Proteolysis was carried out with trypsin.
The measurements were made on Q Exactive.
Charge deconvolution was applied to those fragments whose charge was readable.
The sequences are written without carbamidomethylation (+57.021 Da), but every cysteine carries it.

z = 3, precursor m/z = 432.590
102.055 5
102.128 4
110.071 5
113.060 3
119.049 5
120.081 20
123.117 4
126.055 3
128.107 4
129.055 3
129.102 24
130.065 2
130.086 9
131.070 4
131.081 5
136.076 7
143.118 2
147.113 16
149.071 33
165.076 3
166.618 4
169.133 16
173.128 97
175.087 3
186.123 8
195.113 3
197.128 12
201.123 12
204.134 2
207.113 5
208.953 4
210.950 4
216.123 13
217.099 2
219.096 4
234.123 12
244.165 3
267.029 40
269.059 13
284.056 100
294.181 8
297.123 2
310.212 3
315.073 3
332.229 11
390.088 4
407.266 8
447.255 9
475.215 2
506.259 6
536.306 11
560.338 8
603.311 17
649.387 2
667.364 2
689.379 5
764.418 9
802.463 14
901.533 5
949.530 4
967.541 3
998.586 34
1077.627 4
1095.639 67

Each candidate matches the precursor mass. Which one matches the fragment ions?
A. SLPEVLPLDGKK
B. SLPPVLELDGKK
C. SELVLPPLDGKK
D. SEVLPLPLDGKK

B

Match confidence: 0.98
Peak identities: 173.13 (a2), 1095.64 (y10), 998.59 (y9), 129.10 (y1-18), 147.11 (y1), 802.46 (y7), 201.12 (b2), 332.23 (y3), 536.31 (internal PPVLE), 447.26 (y4), 130.09 (y1-17), 407.27 (internal LPPV), 294.18 (internal PPV), 560.34 (y5), 901.53 (y8), 102.06 (E immonium), 689.38 (y6), 166.62 (y3^2), 1077.63 (y10-18), 310.21 (internal PVL), 649.39 (internal PPVLEL), 667.36 (internal PVLELD)